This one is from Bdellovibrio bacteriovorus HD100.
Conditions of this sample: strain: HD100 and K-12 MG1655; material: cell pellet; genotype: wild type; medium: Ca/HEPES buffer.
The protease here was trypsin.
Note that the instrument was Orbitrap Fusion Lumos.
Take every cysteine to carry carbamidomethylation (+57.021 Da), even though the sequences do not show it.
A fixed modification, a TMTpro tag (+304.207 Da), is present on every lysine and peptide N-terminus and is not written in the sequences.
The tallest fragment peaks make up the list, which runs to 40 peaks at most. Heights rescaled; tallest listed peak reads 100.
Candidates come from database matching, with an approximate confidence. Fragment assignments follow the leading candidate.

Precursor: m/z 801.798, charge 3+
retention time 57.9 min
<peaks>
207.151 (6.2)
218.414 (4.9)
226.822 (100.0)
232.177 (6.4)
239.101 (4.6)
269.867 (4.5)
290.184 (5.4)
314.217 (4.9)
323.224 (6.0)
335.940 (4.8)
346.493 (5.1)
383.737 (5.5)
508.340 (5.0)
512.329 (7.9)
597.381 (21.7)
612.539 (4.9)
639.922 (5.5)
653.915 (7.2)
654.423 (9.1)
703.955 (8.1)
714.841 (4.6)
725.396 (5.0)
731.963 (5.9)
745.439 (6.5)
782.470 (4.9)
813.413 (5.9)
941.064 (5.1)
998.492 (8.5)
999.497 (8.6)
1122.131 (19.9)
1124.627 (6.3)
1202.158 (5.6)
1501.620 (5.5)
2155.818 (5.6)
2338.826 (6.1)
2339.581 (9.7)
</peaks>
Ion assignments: 508.340 = y2 +GK; 725.396 = y4 +GC; 998.492 = y7 +GES; 512.329 = b4^2; 597.381 = b6^2 +LG; 653.915 = b7^2 +L; 731.963 = b9^2 +VG; 654.423 = b7^2 iso1; 999.497 = y7 iso1
Top candidate: KGQTLGLVGESGCGK, 65%; KGQTLGIVGESGCGK, 35%
The I/L forms fit the peaks equally well.